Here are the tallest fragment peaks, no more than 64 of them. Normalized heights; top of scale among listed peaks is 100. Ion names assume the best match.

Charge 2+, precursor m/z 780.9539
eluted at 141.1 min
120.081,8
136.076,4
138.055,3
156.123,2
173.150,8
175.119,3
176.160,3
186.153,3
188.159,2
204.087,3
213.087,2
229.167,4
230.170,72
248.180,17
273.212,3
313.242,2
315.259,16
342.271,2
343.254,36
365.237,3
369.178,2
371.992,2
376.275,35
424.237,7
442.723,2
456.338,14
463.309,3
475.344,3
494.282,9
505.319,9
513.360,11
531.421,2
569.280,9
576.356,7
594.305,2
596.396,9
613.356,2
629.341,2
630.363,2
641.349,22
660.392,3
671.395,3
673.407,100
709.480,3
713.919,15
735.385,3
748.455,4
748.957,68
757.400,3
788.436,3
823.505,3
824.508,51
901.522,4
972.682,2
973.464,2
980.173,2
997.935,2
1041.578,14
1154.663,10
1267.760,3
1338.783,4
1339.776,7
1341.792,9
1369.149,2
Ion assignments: {"376.275": "y1 +K(tmt)", "505.319": "y2 +E", "576.356": "y3 +A", "673.407": "y4 +P", "788.436": "y5 +D", "901.522": "y6 +L", "343.254": "b1 +(tmt)-L", "456.338": "b2 +L", "513.360": "b3 +G", "660.392": "b4 +M(ox)", "1041.578": "y8-64", "1154.663": "y9-64", "596.396": "b4-64", "709.480": "b5-64", "824.508": "b6-64", "315.259": "a1", "748.957": "parent-64^2", "230.170": "whole tag"}
First choice: (tmt)-LLGM(ox)LDPAEK(tmt) [confident]
Modified residues: a TMT 6/10/11-plex tag on the N-terminus, oxidation on M4 and a TMT 6/10/11-plex tag on K10
Theoretical neutral mass: 1559.8999 Da
Error: -4.2 ppm
Species: Homo sapiens
Specificity: one end was not made by the enzyme

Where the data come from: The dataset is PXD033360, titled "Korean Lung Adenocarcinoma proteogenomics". The sample was taken from Homo sapiens. Sample conditions: material: lung tissue; clinical group: never-smoker lung adenocarcinoma without EGFR or ALK alteration; extract: tryptic peptides, high-pH reversed-phase fraction, global proteome; fraction: 12. The digestion used trypsin. Instrument: Q Exactive, HCD.